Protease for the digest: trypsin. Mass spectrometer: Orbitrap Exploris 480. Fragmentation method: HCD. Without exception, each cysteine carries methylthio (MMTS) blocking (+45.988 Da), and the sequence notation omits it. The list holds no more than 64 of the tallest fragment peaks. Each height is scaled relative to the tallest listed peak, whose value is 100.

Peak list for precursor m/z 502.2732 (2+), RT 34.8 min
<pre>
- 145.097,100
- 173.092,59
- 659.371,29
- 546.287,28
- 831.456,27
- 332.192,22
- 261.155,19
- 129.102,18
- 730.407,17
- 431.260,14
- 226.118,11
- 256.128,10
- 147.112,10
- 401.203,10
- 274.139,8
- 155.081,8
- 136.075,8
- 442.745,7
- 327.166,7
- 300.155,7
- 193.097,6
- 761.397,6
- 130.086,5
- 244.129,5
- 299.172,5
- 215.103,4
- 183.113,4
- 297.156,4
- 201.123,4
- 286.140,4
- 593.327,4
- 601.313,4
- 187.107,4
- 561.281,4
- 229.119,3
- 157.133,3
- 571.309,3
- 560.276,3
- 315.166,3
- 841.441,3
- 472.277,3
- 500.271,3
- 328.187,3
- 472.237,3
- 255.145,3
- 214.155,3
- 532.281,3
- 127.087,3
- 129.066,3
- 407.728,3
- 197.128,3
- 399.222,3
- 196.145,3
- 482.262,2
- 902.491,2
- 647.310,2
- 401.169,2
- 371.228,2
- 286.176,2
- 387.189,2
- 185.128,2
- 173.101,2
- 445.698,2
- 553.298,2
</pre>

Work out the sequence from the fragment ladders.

Precursor m/z 502.2732 at 2+ works out to 1002.532 Da neutral mass.

The y series goes from the C-terminus, and its starting value is water plus a proton (19.018):
y1 147.112: +128.094 = K
y2 261.155: +114.043 = N
y3 332.192: +71.037 = A
y4 431.260: +99.068 = V
y5 546.287: +115.027 = D
y6 659.371: +113.084 = L/I
y7 730.407: +71.036 = A
y8 831.456: +101.049 = T
y9 902.491: +71.035 = A
What is left from the last y ion to MH+: 101.05 = T

Take a proton (1.007) as the start and read the b series from the N-terminus:
b2 173.092: +172.085 = a gap that may be A + T (this step gives no order)
b3 274.139: +101.047 = T

Sequence matched: TATAIDVANK (theoretical mass 1002.535 Da). The mass differences alone cannot distinguish L from I.

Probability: 99%
Labelled peaks: 129.102 y1-H2O, 130.086 y1-NH3, 145.097 a2, 147.112 y1, 155.081 b2-H2O, 157.133 int. AI-CO, 173.092 b2, 185.128 int. AI, 187.107 int. DV-CO, 201.123 int. ID-CO, 215.103 int. DV, 229.119 int. ID, 244.129 y2-NH3, 256.128 b3-H2O, 261.155 y2, 274.139 b3, 286.140 int. DVA, 286.176 int. TAI, 300.155 int. AID, 315.166 y3-NH3, 327.166 b4-H2O, 328.187 int. IDV, 332.192 y3, 399.222 int. AIDV, 401.203 int. TAID, 431.260 y4, 442.745 y9-H2O++, 546.287 y5, 659.371 y6, 730.407 y7, 831.456 y8, 902.491 y9